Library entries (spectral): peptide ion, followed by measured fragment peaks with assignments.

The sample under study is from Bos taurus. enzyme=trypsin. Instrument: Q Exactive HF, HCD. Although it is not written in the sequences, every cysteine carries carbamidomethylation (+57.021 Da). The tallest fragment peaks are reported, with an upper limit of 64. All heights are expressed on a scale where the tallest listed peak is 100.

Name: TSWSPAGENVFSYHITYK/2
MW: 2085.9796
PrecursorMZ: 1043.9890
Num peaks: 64
115.954 13
159.092 50 imm. W
171.076 25 b2-H2O
175.119 19
186.088 34
189.087 8 b2
227.501 10
270.145 9
285.156 10
329.143 14
357.153 17 b3-H2O
363.199 15
375.233 14
411.222 20 y3
442.243 18
444.189 15 b4-H2O
462.198 9 b4
490.262 14
496.216 9
524.309 10 y4
542.257 12
568.276 13 int(PAGENV)
624.332 9
661.367 16 y5
725.392 62
727.382 9
743.402 100
755.409 21
813.400 31 y14^2+
814.440 23
824.427 11 y6
853.451 52
857.421 10
885.483 34
897.445 30
911.465 15 y7
912.454 10
915.457 64
916.445 20
924.493 30
1000.512 29
1025.522 11
1058.519 27 y8
1059.541 11
1062.523 8
1102.489 9
1131.545 33
1157.605 11 y9
1193.627 32
1215.579 12
1242.580 9
1260.584 61
1271.642 17 y10
1359.635 23
1360.677 16
1457.696 17 y12
1473.707 37
1528.742 12 y13
1572.779 14
1625.798 53 y14
1712.840 12 y15
1713.799 9
1801.880 15
1802.859 12
Match probability: 90%